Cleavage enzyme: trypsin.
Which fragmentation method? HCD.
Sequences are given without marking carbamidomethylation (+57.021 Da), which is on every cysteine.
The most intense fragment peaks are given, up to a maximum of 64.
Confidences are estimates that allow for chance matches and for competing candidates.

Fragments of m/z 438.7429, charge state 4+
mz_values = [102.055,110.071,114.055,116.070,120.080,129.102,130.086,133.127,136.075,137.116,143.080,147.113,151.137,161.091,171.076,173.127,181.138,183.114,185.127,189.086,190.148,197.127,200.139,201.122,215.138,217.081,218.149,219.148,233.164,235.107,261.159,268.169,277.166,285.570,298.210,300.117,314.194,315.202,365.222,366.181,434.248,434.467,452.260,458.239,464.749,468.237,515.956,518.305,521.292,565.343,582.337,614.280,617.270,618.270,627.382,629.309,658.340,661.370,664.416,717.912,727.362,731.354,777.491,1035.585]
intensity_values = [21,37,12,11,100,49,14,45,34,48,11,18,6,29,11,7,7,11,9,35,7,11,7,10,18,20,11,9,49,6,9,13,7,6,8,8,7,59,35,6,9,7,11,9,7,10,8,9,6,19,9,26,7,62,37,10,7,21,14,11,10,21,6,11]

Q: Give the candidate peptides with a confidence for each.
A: TSEISAKEELVLHPAK - very high

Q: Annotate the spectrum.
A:
102.055	imm E
110.071	imm H
129.102	y1-H2O+
130.086	y1-NH3+
147.113	y1+
161.091	a2+
171.076	b2-H2O+
189.086	b2+
200.139	y2-H2O+
201.122	y2-NH3+
218.149	y2+
300.117	b3-H2O+
315.202	y3+
434.248	precursor-H2O++++
452.260	y4+
518.305	y9++
565.343	y5+
582.337	y10++
661.370	y12++
664.416	y6+
717.912	y13++
777.491	y7+
1035.585	y9+

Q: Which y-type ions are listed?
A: y1, y2, y3, y4, y5, y6, y7, y9, y10, y12 and y13.

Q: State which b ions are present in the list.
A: b2.